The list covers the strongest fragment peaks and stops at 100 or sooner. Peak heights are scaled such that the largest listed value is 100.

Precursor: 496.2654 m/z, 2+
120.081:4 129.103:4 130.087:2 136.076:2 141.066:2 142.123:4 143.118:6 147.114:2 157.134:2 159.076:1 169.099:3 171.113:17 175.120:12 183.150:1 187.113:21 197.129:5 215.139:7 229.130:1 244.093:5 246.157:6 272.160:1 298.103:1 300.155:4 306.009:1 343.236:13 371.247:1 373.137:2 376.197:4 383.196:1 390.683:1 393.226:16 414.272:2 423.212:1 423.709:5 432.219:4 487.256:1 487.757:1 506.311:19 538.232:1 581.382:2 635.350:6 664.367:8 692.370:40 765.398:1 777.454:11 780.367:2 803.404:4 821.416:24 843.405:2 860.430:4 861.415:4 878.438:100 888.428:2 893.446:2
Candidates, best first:
  IGEGEIFAR	high
Formula: C44H70N12O14
Calculated mass: 990.5134 Da
Precursor error: +2.8 ppm
Intensity explained: 70%
Cleavages seen: 8 of 8
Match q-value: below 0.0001
Species: Brucella abortus
Residues whose order the peaks leave open: none
Ions assigned:
mz,ion
175.12,y1
246.16,y2
393.23,y3
506.31,y4
635.35,y5
692.37,y6
821.42,y7
878.44,y8
171.11,b2
300.16,b3
229.13,y2-NH3
376.20,y3-NH3
803.40,y7-H2O
860.43,y8-H2O
861.42,y8-NH3
143.12,a2
272.16,a3
487.26,precursor-H2O++
487.76,precursor-NH3++
244.09,int(GEG)
373.14,int(GEGE)
120.08,immonium F

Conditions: Taxonomy: Brucella abortus. Cleaved with trypsin. Spectra from Q Exactive.